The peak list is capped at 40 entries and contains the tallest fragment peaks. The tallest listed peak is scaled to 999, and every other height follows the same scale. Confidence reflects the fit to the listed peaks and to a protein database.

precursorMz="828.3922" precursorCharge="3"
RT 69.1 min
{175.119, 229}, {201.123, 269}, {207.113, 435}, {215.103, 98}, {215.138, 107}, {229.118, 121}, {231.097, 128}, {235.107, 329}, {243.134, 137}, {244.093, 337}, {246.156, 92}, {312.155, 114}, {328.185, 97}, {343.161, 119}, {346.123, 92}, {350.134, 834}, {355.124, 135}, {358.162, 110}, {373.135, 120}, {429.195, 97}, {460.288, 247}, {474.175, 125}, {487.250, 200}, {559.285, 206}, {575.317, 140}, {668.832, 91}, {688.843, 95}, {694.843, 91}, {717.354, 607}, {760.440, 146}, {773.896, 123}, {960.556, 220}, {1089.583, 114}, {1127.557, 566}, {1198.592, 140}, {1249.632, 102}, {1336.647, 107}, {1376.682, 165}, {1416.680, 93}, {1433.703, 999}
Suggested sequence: unassigned
Measured neutral mass: 2482.155 Da

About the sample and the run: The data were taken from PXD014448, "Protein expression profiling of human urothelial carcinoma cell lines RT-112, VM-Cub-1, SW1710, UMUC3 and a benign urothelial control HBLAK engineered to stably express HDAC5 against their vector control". Species: Homo sapiens. The sample was digested using trypsin. Note that the data were acquired on Q Exactive with HCD fragmentation.